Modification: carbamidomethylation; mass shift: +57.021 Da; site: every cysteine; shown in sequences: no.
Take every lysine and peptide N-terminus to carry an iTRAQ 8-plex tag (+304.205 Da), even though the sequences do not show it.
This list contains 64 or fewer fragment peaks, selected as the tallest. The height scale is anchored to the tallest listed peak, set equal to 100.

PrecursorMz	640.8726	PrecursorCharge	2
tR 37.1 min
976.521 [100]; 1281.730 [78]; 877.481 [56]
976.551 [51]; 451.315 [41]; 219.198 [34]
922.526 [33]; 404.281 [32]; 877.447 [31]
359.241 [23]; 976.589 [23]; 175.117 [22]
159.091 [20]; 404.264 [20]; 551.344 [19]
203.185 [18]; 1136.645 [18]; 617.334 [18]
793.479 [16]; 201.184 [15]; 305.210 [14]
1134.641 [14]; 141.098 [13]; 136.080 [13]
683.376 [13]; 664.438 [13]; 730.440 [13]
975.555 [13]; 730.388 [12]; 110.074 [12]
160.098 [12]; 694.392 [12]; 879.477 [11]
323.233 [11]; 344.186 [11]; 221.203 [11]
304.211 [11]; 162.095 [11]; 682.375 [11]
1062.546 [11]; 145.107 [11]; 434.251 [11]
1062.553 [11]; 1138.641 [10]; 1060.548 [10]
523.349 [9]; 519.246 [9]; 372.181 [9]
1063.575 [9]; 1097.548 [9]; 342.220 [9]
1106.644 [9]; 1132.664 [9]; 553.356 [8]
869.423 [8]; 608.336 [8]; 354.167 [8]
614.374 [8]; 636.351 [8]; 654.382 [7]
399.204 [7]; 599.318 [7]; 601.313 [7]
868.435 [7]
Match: VFLEEIAR
Assignment confidence: good, 95%
Calculated mass: 1279.7443 Da
Precursor mass error: -10.6 ppm
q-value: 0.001
Residues whose order the peaks leave open: I6-A7
Annotation: 175.117 y1, 342.220 y3-NH3, 354.167 int. LEE-H2O, 359.241 y3, 372.181 int. LEE, 404.281 b1, 519.246 int. FLEE, 523.349 a2, 551.344 b2, 599.318 y5-H2O, 617.334 y5, 664.438 b3, 793.479 b4, 877.481 y7, 922.526 b5, 1106.644 b7

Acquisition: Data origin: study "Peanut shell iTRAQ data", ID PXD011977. Taxon: Arachis hypogaea. Sample conditions: run type: fraction series; material: shell; extract: high-pH reversed-phase peptide fraction; itraq channels: mixed treatment conditions. Digestion enzyme: trypsin. MS used: TripleTOF 5600.